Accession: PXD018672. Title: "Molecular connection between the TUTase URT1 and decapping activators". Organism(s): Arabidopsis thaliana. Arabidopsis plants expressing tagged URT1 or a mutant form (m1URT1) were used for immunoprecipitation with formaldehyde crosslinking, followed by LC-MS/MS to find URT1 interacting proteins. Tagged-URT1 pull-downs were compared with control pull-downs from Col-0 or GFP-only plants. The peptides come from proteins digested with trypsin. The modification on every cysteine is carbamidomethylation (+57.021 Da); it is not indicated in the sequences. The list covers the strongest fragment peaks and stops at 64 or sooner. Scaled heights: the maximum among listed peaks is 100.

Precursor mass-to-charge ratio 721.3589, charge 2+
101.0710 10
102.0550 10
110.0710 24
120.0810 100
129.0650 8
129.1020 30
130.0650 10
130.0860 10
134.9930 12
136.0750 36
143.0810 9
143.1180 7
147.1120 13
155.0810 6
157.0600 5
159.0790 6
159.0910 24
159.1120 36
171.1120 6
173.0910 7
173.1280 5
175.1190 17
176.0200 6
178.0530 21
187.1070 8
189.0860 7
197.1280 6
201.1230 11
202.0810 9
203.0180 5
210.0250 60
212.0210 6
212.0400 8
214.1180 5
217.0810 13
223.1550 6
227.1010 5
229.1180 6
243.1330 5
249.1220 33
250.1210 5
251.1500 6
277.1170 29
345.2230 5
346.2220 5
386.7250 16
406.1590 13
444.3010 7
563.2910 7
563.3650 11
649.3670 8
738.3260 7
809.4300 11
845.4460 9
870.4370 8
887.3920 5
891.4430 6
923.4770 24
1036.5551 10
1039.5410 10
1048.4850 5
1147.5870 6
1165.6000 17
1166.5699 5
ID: FEELNMDLFRK
Est. probability: 99%
Competing matches: -
Modifications: none
Neutral mass: 1440.703 Da
Peaks accounted for: 102.0550 [imm(E)]; 120.0810 [imm(F)]; 129.1020 [y1-H2O]; 130.0860 [y1-NH3]; 147.1120 [y1]; 249.1220 [a2]; 277.1170 [b2]; 406.1590 [b3]; 563.3650 [y4]; 809.4300 [y6]; 923.4770 [y7]; 1036.5551 [y8]; 1147.5870 [y9-H2O]; 1165.6000 [y9]